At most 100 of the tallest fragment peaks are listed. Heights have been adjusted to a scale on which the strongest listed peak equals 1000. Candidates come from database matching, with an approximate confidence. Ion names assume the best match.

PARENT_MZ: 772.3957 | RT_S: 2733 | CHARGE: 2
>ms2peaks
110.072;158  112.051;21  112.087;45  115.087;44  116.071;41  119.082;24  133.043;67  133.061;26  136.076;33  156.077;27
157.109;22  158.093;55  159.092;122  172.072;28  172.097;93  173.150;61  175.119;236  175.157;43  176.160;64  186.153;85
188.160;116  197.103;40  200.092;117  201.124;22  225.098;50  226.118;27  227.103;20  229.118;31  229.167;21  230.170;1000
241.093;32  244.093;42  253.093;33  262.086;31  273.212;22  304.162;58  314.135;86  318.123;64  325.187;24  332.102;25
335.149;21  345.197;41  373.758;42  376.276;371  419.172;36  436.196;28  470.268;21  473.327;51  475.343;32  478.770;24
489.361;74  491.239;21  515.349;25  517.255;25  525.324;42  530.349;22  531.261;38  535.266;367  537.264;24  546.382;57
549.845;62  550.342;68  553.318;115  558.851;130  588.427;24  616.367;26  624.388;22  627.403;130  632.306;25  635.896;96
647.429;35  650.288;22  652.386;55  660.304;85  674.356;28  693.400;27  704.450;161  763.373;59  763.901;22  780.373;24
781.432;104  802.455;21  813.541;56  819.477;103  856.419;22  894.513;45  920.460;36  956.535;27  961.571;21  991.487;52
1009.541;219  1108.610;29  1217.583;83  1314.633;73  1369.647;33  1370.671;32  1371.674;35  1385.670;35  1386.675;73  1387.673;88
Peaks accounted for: y(1) +R (175.119), y(2) +C[Carbamidomethyl] (335.149), y(3) +T (436.196), y(4) +V (535.266), y(5) +D (650.288), y(6) +L (763.373), y(8) +VE (991.487), y(10) +PE (1217.583), b(3) +[TMT6plex]-PPE (553.318), b(4) +V (652.386), b(5) +E (781.432), b(6) +L (894.513), b(7) +D (1009.541), b(8) +V (1108.610), y(1)-18 (157.109), y(1)-17 (158.093), y(2)-17 (318.123), y(3)-17 (419.172), y(4)-18 (517.255), a(3) (525.324), a(4) (624.388), immonium R-17 (112.087), immonium C(cam) (133.043), whole tag (230.170)
Likeliest peptide: [TMT6plex]-PPEVELDVTC[Carbamidomethyl]R, 90%
Molecular formula: C63[13C]4H111N16[15N]O22S; Monoisotopic mass: 1542.7915 Da; Backbone bonds with an ion: 9 of 10; Taxon: Mus musculus; Precursor neutral mass: 1542.777 Da; Order taken from the database: P2-E3

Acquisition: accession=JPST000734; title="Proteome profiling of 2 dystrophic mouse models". The material is from Mus musculus. The sample: strain: C57BL/6 background; material: tibialis anterior muscle; health: mixed: healthy and Duchenne muscular dystrophy models; time: 16 weeks of age; multiplexed genotypes: wild type, mdx, mdx52 (3 mice each); fraction: IEF fraction 22. Protease used: trypsin. Instrument used: Q Exactive. Fragmentation used: HCD.